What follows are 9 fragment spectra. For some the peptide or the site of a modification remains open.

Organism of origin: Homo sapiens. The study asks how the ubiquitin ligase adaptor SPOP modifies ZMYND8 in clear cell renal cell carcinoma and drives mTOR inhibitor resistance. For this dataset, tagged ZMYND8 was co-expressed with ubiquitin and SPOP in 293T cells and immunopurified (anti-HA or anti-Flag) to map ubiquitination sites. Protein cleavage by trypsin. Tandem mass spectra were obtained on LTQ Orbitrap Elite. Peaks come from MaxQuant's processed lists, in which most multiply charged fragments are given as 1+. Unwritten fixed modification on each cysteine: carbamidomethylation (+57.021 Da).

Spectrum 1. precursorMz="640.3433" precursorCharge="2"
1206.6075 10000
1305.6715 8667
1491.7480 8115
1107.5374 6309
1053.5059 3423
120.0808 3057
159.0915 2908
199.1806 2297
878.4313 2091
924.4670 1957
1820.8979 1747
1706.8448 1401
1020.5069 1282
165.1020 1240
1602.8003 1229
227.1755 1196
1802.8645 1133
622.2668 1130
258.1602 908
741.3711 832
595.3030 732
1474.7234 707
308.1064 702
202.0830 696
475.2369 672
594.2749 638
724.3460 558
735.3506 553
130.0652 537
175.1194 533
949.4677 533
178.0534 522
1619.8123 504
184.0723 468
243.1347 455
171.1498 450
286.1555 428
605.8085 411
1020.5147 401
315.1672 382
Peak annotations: 199.1806 a2 | 227.1755 b2 | 595.3030 y5 | 724.3460 y6 | 924.4670 y8 | 1053.5059 y9
Best match: ILESLEDLGYK, leaning

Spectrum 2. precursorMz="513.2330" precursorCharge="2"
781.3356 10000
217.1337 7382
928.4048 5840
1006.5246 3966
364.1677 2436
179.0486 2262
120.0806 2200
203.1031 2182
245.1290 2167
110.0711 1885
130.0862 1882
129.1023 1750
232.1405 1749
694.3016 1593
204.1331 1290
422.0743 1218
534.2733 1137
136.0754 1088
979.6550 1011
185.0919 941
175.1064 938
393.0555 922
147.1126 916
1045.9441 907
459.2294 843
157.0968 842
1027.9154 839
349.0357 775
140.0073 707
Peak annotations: 120.0806 immonium F | 129.1023 y1-18 | 130.0862 y1-17 | 147.1126 y1 | 204.1331 y2 | 217.1337 a2 | 245.1290 b2 | 364.1677 y3 | 534.2733 y5 | 694.3016 y6 | 781.3356 y7 | 928.4048 y8
Best match: PFSCGICGK, confident
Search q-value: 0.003; Protein match: Zinc finger protein 768 (ZNF768, Q9H5H4); Organism: Homo sapiens

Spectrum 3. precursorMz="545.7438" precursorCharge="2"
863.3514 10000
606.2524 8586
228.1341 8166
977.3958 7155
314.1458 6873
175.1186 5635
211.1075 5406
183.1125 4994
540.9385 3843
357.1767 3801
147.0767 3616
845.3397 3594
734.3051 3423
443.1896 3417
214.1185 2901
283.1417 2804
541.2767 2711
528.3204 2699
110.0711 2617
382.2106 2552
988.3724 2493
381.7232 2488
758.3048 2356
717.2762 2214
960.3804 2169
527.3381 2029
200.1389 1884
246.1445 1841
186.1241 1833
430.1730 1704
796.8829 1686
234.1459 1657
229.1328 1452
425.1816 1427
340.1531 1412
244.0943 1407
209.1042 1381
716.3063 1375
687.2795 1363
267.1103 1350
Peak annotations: 110.0711 immonium H | 200.1389 a2 | 209.1042 HA internal | 211.1075 b2-17 | 228.1341 b2 | 244.0943 NE internal | 267.1103 EH internal | 314.1458 y3 | 340.1531 b3-17 | 357.1767 b3 | 425.1816 y4-18 | 430.1730 YEH internal | 443.1896 y4 | 606.2524 y5 | 716.3063 y6-18 | 734.3051 y6 | 845.3397 y7-18 | 863.3514 y7 | 977.3958 y8
Best match: LNEQYEHAS, confident
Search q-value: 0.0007; Protein match: Caprin-1 (CAPRIN1, Q14444); Organism: Homo sapiens

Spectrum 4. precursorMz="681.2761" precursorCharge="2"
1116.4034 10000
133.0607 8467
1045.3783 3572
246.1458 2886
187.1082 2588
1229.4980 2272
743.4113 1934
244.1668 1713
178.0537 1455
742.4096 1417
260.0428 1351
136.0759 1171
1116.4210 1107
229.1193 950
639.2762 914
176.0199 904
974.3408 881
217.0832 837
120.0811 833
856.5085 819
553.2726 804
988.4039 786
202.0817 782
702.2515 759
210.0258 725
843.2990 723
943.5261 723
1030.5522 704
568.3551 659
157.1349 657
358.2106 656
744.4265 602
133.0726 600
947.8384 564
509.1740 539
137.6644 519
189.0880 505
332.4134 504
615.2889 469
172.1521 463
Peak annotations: 133.0607 y1 | 187.1082 a2 | 189.0880 ES-28 internal | 217.0832 ES internal | 229.1193 y2-17 | 246.1458 y2 | 843.2990 b7 | 974.3408 b8 | 1045.3783 b9 | 1116.4034 b10 | 1229.4980 b11
Best match: DVESCHDMAALN, leaning

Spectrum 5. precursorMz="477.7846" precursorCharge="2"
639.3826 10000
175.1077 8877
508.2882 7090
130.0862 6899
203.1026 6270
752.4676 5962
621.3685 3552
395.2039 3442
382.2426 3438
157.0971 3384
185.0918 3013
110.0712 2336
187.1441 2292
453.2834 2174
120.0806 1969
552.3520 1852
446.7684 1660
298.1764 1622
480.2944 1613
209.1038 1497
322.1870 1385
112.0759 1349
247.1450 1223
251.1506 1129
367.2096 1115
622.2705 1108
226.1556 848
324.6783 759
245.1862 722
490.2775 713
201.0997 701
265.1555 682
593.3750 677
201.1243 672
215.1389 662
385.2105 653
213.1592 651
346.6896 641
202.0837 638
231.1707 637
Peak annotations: 110.0712 immonium H | 175.1077 a2 | 185.0918 b2-18 | 187.1441 TI-28 internal | 201.1243 IS internal | 203.1026 b2 | 209.1038 AH internal | 215.1389 TI internal | 245.1862 y2 | 251.1506 HL internal | 298.1764 b3-18 | 322.1870 AHL internal | 346.6896 b7-18(2+) | 382.2426 y3 | 385.2105 b4-18 | 395.2039 SVAH internal | 453.2834 y4 | 552.3520 y5 | 621.3685 y6-18 | 639.3826 y6 | 752.4676 y7
Best match: TTISVAHLL, confident
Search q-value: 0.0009; Protein match: Protein FAM98A (FAM98A, Q8NCA5); Organism: Homo sapiens

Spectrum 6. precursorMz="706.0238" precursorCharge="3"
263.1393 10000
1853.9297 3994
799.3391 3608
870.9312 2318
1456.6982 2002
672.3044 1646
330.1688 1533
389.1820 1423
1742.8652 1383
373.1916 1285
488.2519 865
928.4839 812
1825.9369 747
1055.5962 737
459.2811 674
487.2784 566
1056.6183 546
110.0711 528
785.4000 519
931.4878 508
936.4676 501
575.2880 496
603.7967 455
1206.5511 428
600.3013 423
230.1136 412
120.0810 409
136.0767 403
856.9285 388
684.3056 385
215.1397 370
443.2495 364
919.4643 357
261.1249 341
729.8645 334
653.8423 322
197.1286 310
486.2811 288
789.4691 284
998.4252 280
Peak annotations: 110.0711 immonium H | 120.0810 immonium F | 263.1393 y2 | 672.3044 b11(2+) | 684.3056 b5 | 785.4000 b13(2+) | 799.3391 b6 | 870.9312 b15(2+) | 1206.5511 b10 | 1456.6982 b12 | 1825.9369 a16 | 1853.9297 b16
Best match: RPWEDDPPNVHIIGNLPF, fairly confident
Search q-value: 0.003; Protein match: Dimethyladenosine transferase 1, mitochondrial (TFB1M, Q8WVM0); Organism: Homo sapiens

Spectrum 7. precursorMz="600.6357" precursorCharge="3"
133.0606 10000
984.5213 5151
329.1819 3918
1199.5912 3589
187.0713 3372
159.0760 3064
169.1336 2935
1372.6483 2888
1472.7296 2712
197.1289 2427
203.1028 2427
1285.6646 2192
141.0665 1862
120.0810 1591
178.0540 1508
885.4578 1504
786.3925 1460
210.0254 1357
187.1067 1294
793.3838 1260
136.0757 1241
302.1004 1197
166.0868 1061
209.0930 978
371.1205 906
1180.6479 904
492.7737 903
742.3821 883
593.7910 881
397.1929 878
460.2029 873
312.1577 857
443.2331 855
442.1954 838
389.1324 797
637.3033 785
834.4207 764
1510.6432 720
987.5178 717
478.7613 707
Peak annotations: 133.0606 y1 | 159.0760 a2 | 187.0713 b2 | 302.1004 b3 | 312.1577 y3-17 | 329.1819 y3 | 371.1205 b4-18 | 389.1324 b4 | 834.4207 b16(2+) | 1372.6483 b13
Best match: GEDSVPDTVHHVVVPVN, fairly confident
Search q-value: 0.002; Protein match: ATP-dependent RNA helicase DDX1 (DDX1, Q92499); Organism: Homo sapiens

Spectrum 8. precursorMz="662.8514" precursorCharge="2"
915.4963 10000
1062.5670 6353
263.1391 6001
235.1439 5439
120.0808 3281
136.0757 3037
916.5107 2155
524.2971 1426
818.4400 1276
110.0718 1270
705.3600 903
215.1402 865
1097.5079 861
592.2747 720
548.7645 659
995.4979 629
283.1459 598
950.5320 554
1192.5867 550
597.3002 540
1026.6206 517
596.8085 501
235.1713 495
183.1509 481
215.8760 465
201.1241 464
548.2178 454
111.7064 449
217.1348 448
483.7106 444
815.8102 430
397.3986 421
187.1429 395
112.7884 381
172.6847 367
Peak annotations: 120.0808 immonium F | 136.0757 immonium Y | 201.1241 y2-17 | 235.1439 a2 | 263.1391 b2 | 592.2747 y5 | 705.3600 y6 | 818.4400 y7 | 915.4963 y8 | 1062.5670 y9
Best match: VYFPLLNEMAK, confident
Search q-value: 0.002; Protein match: mRNA cap guanine-N(7) methyltransferase (RNMT, O43148); Organism: Homo sapiens

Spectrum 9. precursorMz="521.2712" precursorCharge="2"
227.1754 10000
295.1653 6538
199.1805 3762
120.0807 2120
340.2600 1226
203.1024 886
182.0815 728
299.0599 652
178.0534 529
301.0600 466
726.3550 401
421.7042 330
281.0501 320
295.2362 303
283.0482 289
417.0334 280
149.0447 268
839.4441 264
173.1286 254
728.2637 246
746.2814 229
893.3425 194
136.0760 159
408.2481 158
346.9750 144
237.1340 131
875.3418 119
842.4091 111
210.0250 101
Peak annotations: 120.0807 immonium F | 203.1024 y2 | 237.1340 b2 | 726.3550 b6 | 839.4441 b7
Best match: HVINFDLPS, tentative